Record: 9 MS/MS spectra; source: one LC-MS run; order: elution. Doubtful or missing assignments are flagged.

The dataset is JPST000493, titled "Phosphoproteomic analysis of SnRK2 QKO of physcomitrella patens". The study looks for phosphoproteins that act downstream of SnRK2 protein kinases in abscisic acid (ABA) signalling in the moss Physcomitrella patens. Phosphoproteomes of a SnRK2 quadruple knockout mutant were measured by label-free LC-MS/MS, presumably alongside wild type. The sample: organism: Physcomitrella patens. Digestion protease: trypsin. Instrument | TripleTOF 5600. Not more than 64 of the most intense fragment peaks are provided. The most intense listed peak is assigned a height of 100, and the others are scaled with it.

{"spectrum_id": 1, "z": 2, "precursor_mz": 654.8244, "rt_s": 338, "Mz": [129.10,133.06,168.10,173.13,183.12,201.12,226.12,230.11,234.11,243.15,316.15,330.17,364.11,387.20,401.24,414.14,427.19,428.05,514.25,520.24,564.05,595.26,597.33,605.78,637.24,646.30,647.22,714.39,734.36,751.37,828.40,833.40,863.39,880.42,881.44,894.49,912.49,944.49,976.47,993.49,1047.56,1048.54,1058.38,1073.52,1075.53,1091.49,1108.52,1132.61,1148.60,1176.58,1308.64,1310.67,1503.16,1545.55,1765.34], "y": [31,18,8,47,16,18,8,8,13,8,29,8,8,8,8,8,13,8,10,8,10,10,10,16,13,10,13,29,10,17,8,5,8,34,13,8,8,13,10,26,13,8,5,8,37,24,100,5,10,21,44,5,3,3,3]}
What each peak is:
133.06 → y(1)
234.11 → y(2)
751.37 → y(6)
880.42 → y(7)
993.49 → y(8)
1108.52 → y(9)
201.12 → b(2)
316.15 → b(3)
714.39 → b(6)
912.49 → b(8)
1075.53 → b(9)
1176.58 → b(10)
863.39 → y(7)-NH3
976.47 → y(8)-NH3
1091.49 → y(9)-NH3
173.13 → a(2)
1148.60 → a(10)
1308.64 → parent
Possible sequences:
* SLDIERPTYTN, 0.99
Chemical formula: C56H89N15O21 | Share of listed intensity explained: 59% | Precursor neutral mass: 1307.634 Da | Cleavage: one end was not made by the enzyme

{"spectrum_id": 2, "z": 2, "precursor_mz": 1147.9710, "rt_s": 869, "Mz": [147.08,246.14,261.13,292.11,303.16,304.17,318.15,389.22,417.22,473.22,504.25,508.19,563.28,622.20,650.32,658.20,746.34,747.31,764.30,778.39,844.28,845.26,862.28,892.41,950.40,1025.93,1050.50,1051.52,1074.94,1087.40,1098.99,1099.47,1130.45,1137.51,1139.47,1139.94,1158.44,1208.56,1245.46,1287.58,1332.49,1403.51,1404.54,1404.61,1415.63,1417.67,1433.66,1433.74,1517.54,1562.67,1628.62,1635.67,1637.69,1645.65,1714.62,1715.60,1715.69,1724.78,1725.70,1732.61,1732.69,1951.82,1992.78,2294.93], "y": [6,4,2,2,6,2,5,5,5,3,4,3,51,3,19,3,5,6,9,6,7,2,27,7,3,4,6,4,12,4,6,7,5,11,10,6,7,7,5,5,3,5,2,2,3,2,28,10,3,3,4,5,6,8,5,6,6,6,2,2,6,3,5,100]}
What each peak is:
147.08 → y(1)
303.16 → y(3)
563.28 → y(5)
650.32 → y(6)
892.41 → y(8)
1050.50 → y(10)
1137.51 → y(11)
1208.56 → y(12)
1433.66 → y(14)
1637.69 → y(16)
1951.82 → y(18)
862.28 → b(7)
1087.40 → b(9)
1158.44 → b(10)
1245.46 → b(11)
1332.49 → b(12)
1403.51 → b(13)
1645.65 → b(15)
1732.69 → b(16)
1992.78 → b(18)
1415.63 → y(14)-H2O
1562.67 → y(15)-H2O
473.22 → b(4)-H2O
764.30 → b(7)-H3PO4
844.28 → b(7)-H2O
845.26 → b(7)-NH3
1628.62 → b(15)-NH3
1714.62 → b(16)-H2O
1098.99 → parent-H3PO4(2+)
1139.47 → parent-NH3(2+)
2294.93 → parent
Possible sequences:
* QQSFS[Phospho]GM[Oxidation]PQASSANQSPYGVQ, 0.75
* QQS[Phospho]FSGM[Oxidation]PQASSANQSPYGVQ, 0.25
Positional isomers that this scan does not fully resolve.
Precursor neutral mass: 2293.927 Da

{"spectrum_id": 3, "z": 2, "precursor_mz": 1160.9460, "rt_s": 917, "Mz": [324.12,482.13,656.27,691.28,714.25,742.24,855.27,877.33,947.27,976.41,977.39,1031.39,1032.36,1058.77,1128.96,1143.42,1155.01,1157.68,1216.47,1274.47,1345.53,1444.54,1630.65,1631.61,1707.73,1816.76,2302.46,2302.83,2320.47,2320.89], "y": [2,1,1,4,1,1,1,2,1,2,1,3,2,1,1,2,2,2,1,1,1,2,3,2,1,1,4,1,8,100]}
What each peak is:
742.24 → y(4)
1274.47 → y(9)
1444.54 → y(11)
1630.65 → y(13)
691.28 → b(7)
877.33 → b(9)
976.41 → b(10)
2320.89 → parent
Possible sequences:
* GQM[Oxidation]GDSVGEVANESTTC[Glutathione]SDL, 0.35
Precursor neutral mass: 2319.877 Da

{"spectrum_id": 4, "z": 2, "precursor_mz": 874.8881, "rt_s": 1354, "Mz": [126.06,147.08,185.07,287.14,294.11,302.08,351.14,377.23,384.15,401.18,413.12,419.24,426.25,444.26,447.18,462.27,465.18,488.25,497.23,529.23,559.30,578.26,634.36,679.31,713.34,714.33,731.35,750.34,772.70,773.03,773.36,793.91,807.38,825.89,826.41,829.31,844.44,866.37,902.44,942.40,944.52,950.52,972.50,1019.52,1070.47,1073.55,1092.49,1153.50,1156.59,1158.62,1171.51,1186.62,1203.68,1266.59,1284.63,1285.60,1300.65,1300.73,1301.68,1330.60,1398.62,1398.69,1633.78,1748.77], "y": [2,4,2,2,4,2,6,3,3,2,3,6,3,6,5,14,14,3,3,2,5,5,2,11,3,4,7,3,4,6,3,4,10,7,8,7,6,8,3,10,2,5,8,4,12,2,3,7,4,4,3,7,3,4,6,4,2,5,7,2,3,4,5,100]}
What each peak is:
147.08 → y(1)
294.11 → y(2)
351.14 → y(3)
465.18 → y(4)
578.26 → y(5)
679.31 → y(6)
807.38 → y(7)
1092.49 → y(10)
419.24 → b(3)
942.40 → b(8)
1070.47 → b(9)
1171.51 → b(10)
1398.62 → b(12)
902.44 → y(8)-H2O
559.30 → b(5)-H3PO4
731.35 → b(7)-H3PO4
844.44 → b(8)-H3PO4
972.50 → b(9)-H3PO4
1073.55 → b(10)-H3PO4
1153.50 → b(10)-H2O
1186.62 → b(11)-H3PO4
1266.59 → b(11)-H2O
1300.65 → b(12)-H3PO4
825.89 → parent-H3PO4(2+)
866.37 → parent-NH3(2+)
1748.77 → parent
Possible sequences:
* RVYS[Phospho]AGDIQTLNGM[Oxidation]Q, 0.99
Chemical formula: C69H114N21O28PS | Share of listed intensity explained: 63% | Precursor neutral mass: 1747.762 Da | Cleavage: one end was not made by the enzyme

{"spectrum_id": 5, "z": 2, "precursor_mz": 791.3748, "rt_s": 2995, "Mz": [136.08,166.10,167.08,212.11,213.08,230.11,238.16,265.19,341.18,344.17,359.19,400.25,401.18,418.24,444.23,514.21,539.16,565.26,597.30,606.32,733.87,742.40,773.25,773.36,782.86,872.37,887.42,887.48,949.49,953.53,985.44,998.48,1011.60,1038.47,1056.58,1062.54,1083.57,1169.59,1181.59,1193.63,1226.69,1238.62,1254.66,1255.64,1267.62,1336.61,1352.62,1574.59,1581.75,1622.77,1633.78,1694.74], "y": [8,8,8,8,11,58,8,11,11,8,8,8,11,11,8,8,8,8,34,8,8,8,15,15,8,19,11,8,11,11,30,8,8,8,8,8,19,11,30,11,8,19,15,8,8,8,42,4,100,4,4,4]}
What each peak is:
230.11 → y(2)
401.18 → y(4)
597.30 → y(6)
953.53 → y(9)
872.37 → b(7)
985.44 → b(8)
1181.59 → b(10)
1238.62 → b(11)
1352.62 → b(12)
1083.57 → y(10)-NH3
1169.59 → y(11)-H3PO4
887.48 → b(8)-H3PO4
444.23 → b(8)-H3PO4(2+)
1254.66 → b(12)-H3PO4
742.40 → parent-H3PO4(2+)
782.86 → parent-NH3(2+)
1581.75 → parent
Possible sequences:
* SQVS[Phospho]FSRLPVGNPN, 0.40
* S[Phospho]QVSFSRLPVGNPN, 0.20
Positional isomers that this scan does not fully resolve.
Precursor neutral mass: 1580.735 Da

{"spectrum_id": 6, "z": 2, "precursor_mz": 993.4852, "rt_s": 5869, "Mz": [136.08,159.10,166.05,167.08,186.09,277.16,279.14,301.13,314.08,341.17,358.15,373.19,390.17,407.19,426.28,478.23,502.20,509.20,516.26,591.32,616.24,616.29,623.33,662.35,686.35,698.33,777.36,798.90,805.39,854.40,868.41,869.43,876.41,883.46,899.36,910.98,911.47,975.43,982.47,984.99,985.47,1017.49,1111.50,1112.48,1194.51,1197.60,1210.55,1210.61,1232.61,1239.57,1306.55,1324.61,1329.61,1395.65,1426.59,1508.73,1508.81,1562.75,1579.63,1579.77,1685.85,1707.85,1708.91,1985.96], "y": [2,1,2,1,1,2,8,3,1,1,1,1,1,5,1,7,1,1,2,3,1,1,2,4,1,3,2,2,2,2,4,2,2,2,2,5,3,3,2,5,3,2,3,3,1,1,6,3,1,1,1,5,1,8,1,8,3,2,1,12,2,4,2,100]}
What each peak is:
166.05 → y(1)
279.14 → y(2)
407.19 → y(3)
478.23 → y(4)
591.32 → y(5)
662.35 → y(6)
1685.85 → y(15)
301.13 → b(2)
868.41 → b(7)
982.47 → b(8)
1111.50 → b(9)
1324.61 → b(11)
1395.65 → b(12)
698.33 → b(12)(2+)
1508.73 → b(13)
1579.77 → b(14)
1707.85 → b(15)
390.17 → y(3)-NH3
1562.75 → b(14)-NH3
984.99 → parent-NH3(2+)
1985.96 → parent
136.08 → imm Y
Possible sequences:
* YHPEVELNEVNALAQLM[Oxidation], 0.99
Chemical formula: C87H136N22O29S | Share of listed intensity explained: 71% | Precursor neutral mass: 1984.956 Da | Cleavage: one end was not made by the enzyme

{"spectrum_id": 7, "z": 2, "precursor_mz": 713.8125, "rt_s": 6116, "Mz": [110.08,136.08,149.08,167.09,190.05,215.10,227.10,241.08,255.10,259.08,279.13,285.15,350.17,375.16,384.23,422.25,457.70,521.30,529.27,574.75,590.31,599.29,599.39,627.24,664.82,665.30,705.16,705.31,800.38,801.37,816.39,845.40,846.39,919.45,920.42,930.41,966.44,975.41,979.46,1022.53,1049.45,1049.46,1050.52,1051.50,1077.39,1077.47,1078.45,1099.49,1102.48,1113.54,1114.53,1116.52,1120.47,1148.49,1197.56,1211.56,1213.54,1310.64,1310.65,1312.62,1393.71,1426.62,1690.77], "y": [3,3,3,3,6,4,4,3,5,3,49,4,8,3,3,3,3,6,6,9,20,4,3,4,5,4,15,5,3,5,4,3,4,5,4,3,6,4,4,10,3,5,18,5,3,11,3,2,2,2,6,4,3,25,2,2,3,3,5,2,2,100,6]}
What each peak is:
279.13 → y(2)
350.17 → y(3)
384.23 → b(3)
521.30 → b(4)
457.70 → b(7)(2+)
1077.47 → b(8)
1148.49 → b(9)
574.75 → b(9)(2+)
590.31 → b(5)-H3PO4
979.46 → b(8)-H3PO4
1050.52 → b(9)-H3PO4
1049.46 → a(8)
664.82 → parent-H3PO4(2+)
1426.62 → parent
Possible sequences:
* NIRHS[Phospho]PEYAPY, 0.99
Chemical formula: C61H88N17O21P | Share of listed intensity explained: 57% | Precursor neutral mass: 1425.610 Da | Cleavage: one end was not made by the enzyme

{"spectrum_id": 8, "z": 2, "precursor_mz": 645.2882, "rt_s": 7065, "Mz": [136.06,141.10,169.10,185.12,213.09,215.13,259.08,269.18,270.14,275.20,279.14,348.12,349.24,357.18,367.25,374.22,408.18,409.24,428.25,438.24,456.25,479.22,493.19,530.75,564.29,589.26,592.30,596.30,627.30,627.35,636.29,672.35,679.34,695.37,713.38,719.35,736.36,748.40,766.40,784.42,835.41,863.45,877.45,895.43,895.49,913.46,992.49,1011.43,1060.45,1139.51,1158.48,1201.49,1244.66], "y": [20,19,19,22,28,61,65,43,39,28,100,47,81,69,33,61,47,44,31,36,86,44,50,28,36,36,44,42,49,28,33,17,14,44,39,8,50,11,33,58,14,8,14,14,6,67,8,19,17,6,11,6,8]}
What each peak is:
279.14 → y(2)
408.18 → y(3)
479.22 → y(4)
592.30 → y(5)
679.34 → y(6)
736.36 → y(7)
835.41 → y(8)
1011.43 → b(10)
1158.48 → b(11)
270.14 → b(3)-H2O
357.18 → b(4)-H3PO4
456.25 → b(5)-H3PO4
713.38 → b(8)-H3PO4
784.42 → b(9)-H3PO4
913.46 → b(10)-H3PO4
596.30 → parent-H3PO4(2+)
636.29 → parent-H2O(2+)
Possible sequences:
* SSLS[Phospho]VGSLAEM[Oxidation]L, 0.45
* S[Phospho]SLSVGSLAEM[Oxidation]L, 0.25
* SS[Phospho]LSVGSLAEM[Oxidation]L, 0.25
Positional isomers that this scan does not fully resolve.
Precursor neutral mass: 1288.562 Da

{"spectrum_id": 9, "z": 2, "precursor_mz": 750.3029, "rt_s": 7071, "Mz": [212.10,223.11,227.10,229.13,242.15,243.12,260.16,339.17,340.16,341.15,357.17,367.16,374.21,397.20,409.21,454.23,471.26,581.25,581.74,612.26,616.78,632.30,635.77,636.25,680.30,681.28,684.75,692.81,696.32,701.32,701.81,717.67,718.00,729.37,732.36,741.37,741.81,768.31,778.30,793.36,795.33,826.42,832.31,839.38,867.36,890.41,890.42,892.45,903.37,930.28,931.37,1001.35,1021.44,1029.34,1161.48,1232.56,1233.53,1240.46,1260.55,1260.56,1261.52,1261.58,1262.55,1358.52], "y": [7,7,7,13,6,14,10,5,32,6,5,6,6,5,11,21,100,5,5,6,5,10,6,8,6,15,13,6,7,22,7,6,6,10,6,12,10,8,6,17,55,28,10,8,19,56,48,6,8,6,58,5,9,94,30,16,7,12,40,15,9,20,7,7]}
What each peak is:
260.16 → y(2)
374.21 → y(3)
471.26 → y(4)
930.28 → b(7)
1029.34 → b(8)
1240.46 → b(10)
684.75 → b(11)(2+)
242.15 → y(2)-H2O
357.17 → y(3)-NH3
454.23 → y(4)-NH3
832.31 → b(7)-H3PO4
931.37 → b(8)-H3PO4
635.77 → b(11)-H3PO4(2+)
223.11 → a(2)
1001.35 → a(8)
701.32 → parent-H3PO4(2+)
340.16 → int. PNQ
Possible sequences:
* SYS[Phospho]NM[Oxidation]HNVPNQL, 0.45
* S[Phospho]YSNM[Oxidation]HNVPNQL, 0.25
Positional isomers that this scan does not fully resolve.
Precursor neutral mass: 1498.591 Da